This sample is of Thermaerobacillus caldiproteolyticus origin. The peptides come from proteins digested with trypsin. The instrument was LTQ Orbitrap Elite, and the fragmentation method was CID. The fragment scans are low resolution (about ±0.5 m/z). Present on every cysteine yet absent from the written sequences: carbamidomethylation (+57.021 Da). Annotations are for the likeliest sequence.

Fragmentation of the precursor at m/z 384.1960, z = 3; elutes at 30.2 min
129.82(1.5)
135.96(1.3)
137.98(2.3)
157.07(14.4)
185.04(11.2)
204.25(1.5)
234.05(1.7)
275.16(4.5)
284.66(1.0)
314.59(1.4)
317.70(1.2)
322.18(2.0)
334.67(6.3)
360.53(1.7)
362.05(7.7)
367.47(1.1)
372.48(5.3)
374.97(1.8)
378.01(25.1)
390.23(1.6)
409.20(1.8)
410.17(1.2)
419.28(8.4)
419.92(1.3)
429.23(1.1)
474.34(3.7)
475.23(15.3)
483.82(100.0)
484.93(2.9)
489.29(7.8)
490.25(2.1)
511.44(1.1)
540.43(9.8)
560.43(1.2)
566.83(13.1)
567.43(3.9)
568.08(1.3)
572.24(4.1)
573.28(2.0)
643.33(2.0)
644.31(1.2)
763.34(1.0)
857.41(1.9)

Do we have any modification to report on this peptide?
No, none.

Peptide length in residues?
Peptide length = 11 residues.

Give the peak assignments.
y7^2 at 362.05, y8^2 +D at 419.28, y9^2 +E at 483.82, y10^2 +L at 540.43, b2 +AL at 185.04, b9^2 at 474.34, a2 at 157.07

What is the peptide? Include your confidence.
ALEDGGFKEGK
How sure: 99%
Competing matches: none found

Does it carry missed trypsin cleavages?
1 missed: after K8.

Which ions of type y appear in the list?
y7, y8, y9 and y10.

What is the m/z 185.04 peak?
The peak at m/z 185.04 is assigned to b2, which represents the first 2 residues (AL), charge 1+.